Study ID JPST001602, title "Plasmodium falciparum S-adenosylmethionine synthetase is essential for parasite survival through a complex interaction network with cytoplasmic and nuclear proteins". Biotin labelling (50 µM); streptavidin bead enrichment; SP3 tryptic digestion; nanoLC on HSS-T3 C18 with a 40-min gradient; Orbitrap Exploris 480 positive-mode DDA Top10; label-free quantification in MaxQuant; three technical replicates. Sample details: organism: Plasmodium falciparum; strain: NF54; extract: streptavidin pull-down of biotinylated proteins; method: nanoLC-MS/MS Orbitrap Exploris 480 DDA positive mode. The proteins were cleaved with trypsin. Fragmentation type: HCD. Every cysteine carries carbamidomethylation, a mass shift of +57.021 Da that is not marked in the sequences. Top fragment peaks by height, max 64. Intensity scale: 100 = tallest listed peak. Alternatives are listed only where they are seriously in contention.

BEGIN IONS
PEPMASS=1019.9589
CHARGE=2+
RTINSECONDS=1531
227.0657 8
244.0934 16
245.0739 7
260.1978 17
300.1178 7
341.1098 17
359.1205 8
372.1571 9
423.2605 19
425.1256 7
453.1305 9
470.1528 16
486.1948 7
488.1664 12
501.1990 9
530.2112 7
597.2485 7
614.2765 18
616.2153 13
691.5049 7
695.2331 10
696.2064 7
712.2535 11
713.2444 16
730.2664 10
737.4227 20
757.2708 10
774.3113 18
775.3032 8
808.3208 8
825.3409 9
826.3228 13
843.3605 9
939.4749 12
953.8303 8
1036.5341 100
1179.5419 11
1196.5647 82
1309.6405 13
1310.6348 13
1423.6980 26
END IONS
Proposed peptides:
1. EDNEQNICPSDSNIYLK	99%
Molecular formula: C84H131N23O34S; Intensity explained: 82%; Bonds covered: 11 of 16; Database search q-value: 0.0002; Precursor neutral mass: 2037.903 Da
Fragment assignments: 227.0657 b2-H2O, 244.0934 internal-NE, 245.0739 b2, 260.1978 y2, 300.1178 internal-PSD, 341.1098 b3-H2O, 359.1205 b3, 423.2605 y3, 470.1528 b4-H2O, 486.1948 internal-NEQN, 488.1664 b4, 501.1990 internal-PSDSN, 614.2765 internal-PSDSNI, 616.2153 b5, 712.2535 b6-H2O, 713.2444 b6-NH3, 730.2664 b6, 737.4227 y6, 825.3409 b7-H2O, 826.3228 b7-NH3, 843.3605 b7, 939.4749 y8, 1036.5341 y9, 1179.5419 y10-NH3, 1196.5647 y10, 1309.6405 y11, 1310.6348 y11 isotope, 1423.6980 y12